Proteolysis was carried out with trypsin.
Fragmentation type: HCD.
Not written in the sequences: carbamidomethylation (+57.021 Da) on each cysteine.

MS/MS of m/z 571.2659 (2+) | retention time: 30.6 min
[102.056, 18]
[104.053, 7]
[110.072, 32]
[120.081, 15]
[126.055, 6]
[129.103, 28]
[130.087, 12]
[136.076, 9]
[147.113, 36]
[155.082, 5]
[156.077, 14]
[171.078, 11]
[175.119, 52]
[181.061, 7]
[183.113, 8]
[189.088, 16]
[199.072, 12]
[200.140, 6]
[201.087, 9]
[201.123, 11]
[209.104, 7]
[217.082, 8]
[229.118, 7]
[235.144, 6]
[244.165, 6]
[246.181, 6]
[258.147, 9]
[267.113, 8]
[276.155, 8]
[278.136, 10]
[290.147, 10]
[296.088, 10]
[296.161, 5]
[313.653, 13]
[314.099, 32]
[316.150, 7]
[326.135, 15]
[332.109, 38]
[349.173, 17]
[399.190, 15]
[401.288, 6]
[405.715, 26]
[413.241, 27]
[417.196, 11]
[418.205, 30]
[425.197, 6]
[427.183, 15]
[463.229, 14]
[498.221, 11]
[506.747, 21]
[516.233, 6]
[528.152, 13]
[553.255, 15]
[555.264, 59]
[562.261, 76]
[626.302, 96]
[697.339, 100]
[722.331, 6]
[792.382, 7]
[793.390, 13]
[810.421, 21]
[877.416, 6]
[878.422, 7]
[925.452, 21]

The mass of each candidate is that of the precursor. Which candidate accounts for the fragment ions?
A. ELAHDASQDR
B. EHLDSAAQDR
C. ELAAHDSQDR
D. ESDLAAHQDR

D.

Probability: 99%
Labelled peaks: 697.339: y6, 626.302: y5, 562.261: parent-H2O²⁺, 555.264: y4, 175.119: y1, 332.109: b3, 110.072: imm H, 314.099: b3-H2O, 418.205: y3, 405.715: y7²⁺, 925.452: y8, 506.747: y9²⁺, 810.421: y7, 102.056: a1, 349.173: y6²⁺, 189.088: a2, 427.183: b4-H2O, 463.229: y8²⁺, 313.653: y5²⁺, 793.390: y7-NH3, 199.072: b2-H2O, 498.221: b5-H2O, 201.123: internal-DL-CO, 290.147: y2, 217.082: b2, 229.118: internal-DL, 209.104: internal-AH, 316.150: internal-SDL, 516.233: b5